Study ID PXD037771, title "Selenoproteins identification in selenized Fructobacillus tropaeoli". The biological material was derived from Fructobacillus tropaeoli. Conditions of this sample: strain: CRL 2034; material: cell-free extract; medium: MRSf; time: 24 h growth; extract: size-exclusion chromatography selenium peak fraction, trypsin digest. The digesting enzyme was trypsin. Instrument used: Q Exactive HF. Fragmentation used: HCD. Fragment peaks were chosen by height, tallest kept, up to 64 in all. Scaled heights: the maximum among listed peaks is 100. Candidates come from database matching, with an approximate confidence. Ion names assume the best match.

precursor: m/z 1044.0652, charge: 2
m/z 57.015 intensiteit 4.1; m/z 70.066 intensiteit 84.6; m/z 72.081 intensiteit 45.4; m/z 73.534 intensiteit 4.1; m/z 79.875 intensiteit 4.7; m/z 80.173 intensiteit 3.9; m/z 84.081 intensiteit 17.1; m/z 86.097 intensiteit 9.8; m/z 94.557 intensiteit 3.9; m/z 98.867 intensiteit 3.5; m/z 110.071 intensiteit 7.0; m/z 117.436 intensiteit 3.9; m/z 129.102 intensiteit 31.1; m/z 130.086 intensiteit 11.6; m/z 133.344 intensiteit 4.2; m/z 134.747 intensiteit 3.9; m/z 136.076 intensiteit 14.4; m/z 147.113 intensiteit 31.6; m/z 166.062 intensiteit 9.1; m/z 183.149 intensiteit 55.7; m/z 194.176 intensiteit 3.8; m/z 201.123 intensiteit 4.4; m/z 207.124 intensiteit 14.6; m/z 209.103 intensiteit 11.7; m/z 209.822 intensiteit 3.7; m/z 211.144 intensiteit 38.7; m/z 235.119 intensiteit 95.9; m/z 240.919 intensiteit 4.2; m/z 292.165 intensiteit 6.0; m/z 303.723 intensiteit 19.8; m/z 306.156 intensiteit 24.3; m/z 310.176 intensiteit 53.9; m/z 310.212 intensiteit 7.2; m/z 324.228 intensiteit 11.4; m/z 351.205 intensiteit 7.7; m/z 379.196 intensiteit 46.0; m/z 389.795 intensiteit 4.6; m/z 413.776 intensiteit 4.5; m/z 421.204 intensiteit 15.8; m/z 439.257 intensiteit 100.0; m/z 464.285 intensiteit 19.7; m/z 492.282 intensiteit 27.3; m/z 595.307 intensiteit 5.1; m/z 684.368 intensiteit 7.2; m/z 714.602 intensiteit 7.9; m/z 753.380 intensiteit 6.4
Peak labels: 147.113 is y1+ | 310.176 is y2+ | 595.307 is y5+ | 753.380 is y7+ | 684.368 is y13++ | 379.196 is b4+ | 492.282 is b5+ | 129.102 is y1-H2O+ | 130.086 is y1-NH3+ | 292.165 is y2-H2O+ | 421.204 is y3-H2O+ | 351.205 is a4+ | 464.285 is a5+ | 183.149 is PL-CO internal | 207.124 is PH-CO internal | 209.103 is HA internal | 211.144 is PL internal | 235.119 is PH internal | 306.156 is PHA internal | 310.212 is VPL internal | 324.228 is PLL internal | 439.257 is PLLD internal | 70.066 is P immonium | 72.081 is V immonium | 84.081 is K-NH3 immonium | 86.097 is L/I immonium | 110.071 is H immonium | 136.076 is Y immonium
Peptide: (pyro)-QAVPLLDPHAPIVGTGVEYK, probable
Calculated mass: 2086.1099 Da; Mass error: +2.9 ppm; Matched intensity: 89%; Backbone bonds with an ion: 7 of 19; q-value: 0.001; Source protein: DNA-directed RNA polymerase subunit beta (rpoB, A0A3F3HHE0); Organism: Fructobacillus tropaeoli; Observed mass: 2086.116 Da